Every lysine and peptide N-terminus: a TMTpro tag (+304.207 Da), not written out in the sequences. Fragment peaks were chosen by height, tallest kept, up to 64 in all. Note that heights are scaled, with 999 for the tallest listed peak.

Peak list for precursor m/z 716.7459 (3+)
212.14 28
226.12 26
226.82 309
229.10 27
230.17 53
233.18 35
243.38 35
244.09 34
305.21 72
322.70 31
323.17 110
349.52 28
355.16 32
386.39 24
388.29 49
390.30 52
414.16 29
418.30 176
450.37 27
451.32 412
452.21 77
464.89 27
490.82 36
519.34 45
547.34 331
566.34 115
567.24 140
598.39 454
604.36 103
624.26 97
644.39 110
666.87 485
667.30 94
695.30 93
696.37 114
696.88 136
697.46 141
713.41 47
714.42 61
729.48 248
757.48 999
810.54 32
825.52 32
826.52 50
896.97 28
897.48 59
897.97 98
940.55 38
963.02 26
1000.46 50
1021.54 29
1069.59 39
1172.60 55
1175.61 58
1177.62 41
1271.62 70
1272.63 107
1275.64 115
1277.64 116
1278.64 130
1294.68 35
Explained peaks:
757.48 → b4
598.39 → y2
451.32 → y1
547.34 → b2
729.48 → a4
418.30 → b1
697.46 → y3
567.24 → PPQED internal
696.88 → y10^2+i
696.37 → y10^2
644.39 → b3
323.17 → PPQ internal
624.26 → PPQEDG internal
452.21 → PPQE internal
305.21 → intact tag
390.30 → a1
519.34 → a2
1069.59 → y7
940.55 → y6
1294.68 → y9
244.09 → DGA internal
825.52 → y5
355.16 → PQE internal
226.12 → PQ internal
Assignment: IQ[Deamidated]PLPPQEDGAVFK
Assignment confidence: near certain, 99%
Other possibilities: nothing close
Molecular formula: C87[13C]14H160N18[15N]4O28; Calculated mass: 2147.2124 Da; Bond coverage: 11 of 13; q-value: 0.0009; Organism: Bdellovibrio bacteriovorus; Measured neutral mass: 2147.216 Da; Residues whose order the peaks leave open: P6-Q7, G10-A11

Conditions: Enzyme used for proteolysis: trypsin. Analysis was carried out on Orbitrap Fusion Lumos.